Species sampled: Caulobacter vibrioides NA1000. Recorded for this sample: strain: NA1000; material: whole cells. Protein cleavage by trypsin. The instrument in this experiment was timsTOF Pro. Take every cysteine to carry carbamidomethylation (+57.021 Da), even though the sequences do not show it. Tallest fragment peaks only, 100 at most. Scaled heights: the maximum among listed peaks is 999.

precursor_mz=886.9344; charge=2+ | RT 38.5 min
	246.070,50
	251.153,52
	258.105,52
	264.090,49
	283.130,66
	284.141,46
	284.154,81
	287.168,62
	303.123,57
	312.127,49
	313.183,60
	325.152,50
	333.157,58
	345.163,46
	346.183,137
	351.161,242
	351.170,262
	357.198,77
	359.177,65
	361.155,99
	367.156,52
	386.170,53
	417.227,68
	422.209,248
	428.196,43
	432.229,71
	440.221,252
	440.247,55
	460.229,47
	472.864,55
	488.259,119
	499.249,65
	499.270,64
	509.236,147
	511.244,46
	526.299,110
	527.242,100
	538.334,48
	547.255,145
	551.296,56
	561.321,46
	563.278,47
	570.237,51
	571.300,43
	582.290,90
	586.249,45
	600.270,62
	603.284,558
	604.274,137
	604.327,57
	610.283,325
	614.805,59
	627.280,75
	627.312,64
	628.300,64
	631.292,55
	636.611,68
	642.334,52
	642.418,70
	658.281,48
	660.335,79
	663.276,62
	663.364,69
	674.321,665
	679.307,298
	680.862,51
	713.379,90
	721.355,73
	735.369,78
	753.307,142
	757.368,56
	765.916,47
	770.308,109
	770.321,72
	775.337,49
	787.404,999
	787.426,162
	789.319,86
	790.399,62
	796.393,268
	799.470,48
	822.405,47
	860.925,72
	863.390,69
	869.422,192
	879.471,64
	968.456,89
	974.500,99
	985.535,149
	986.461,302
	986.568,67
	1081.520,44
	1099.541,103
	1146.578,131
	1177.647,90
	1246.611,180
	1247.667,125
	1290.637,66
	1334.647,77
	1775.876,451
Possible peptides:
1. (pyro)-QIGSASTCVVIADAANGR (prob. 99%)
Elemental formula: C72H121N23O27S
Precursor error: +1.1 ppm
Intensity explained: 46%
Backbone bonds with an ion: 10 of 17
Protein match: Lipoprotein (CCNA_02379, A0A0H3CBX8)
Protein positions: 42-59
Precursor neutral mass: 1771.854 Da
Order not shown by the fragments: Q1-A5, N16-R18
Annotated peaks:
m/z 346.183: y3+
m/z 351.170: b4-H2O+
m/z 359.177: internal-CVV
m/z 361.155: internal-TCV
m/z 417.227: y4+
m/z 422.209: b5-H2O+
m/z 440.221: b5+
m/z 488.259: y5+
m/z 499.249: a6+
m/z 509.236: b6-H2O+
m/z 527.242: b6+
m/z 586.249: y6-NH3+
m/z 603.284: y6+
m/z 610.283: b7-H2O+
m/z 614.805: y12-H2O++
m/z 628.300: b7+
m/z 674.321: y7+
m/z 770.308: b8-H2O+
m/z 787.404: y8+
m/z 822.405: y17-H2O++
m/z 968.456: b10-H2O+
m/z 985.535: y10+
m/z 986.461: b10+
m/z 1081.520: b11-H2O+
m/z 1099.541: b11+
m/z 1246.611: y12+